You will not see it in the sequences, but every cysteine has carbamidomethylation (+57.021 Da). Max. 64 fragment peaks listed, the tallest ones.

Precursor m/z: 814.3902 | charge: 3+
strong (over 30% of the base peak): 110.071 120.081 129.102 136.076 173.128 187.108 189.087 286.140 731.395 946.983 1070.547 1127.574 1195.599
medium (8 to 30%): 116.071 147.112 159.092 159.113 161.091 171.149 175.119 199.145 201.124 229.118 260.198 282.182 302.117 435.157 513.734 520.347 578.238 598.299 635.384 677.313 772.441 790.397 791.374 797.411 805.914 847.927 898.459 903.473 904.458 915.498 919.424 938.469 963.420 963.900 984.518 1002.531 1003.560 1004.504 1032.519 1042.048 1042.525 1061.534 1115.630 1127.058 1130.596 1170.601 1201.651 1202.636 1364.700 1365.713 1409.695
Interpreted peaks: 110.071 imm H, 120.081 imm F, 129.102 y1-H2O, 136.076 imm Y, 147.112 y1, 161.091 a2, 189.087 b2, 260.198 y2, 302.117 b3-H2O, 435.157 b4, 520.347 y4, 635.384 y5, 772.441 y6, 797.411 y13++, 847.927 y14++, 898.459 y15++, 903.473 y7, 938.469 y16-NH3++, 946.983 y16++, 1061.534 y18++, 1127.058 y19++, 1130.596 y9, 1201.651 y10, 1364.700 y11, 1365.713 y11 isotope
Assignment: STMDNPTTTQYANLMHN(deam)FILK
How sure: very high
Molecular formula: C106H165N27O35S2
Calculated mass: 2440.1403 Da
Precursor error: +3.5 ppm
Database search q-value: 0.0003
Order not shown by the fragments: S1-T2, T9-Q10, N13-L14, F18-I19

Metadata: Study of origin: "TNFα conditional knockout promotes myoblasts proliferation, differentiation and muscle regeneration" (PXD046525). The material is from Mus musculus. Proteolysis: trypsin. Acquisition details: instrument Orbitrap Exploris 480, fragmentation HCD.